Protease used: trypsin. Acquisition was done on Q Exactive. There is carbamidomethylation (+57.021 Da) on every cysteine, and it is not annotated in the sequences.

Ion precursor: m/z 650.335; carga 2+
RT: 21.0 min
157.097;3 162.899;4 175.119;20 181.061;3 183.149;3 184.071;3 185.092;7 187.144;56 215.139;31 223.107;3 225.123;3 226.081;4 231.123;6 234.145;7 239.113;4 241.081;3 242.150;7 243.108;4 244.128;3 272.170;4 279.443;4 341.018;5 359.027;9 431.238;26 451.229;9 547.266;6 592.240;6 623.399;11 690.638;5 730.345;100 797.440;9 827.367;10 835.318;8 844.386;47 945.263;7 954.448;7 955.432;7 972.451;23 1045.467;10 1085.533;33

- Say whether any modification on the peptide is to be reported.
  No modification to report.

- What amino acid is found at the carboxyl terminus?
  R, that is, arginine.

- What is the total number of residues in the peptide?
  It has 11 residues.

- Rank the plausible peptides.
  #1 TIIQNPSDQQR (prob. 0.99)

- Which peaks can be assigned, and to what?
  y1+ at 175.119 | y3+ at 431.238 | y6+ at 730.345 | y7+ at 844.386 | y8+ at 972.451 | y9+ at 1085.533 | b2+ at 215.139 | y7-NH3+ at 827.367 | y8-H2O+ at 954.448 | y8-NH3+ at 955.432 | a2+ at 187.144 | internal PS-CO at 157.097 | internal PS at 185.092 | internal IQ at 242.150 | internal QN at 243.108

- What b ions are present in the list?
  b2.

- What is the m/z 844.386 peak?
  m/z 844.386, ion y7+, the last 7 residues (NPSDQQR), charge 1+.

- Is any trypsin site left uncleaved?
  There are none.

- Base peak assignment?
  The identity of the m/z 730.345 peak is y6+: the last 6 residues (PSDQQR), charge 1+.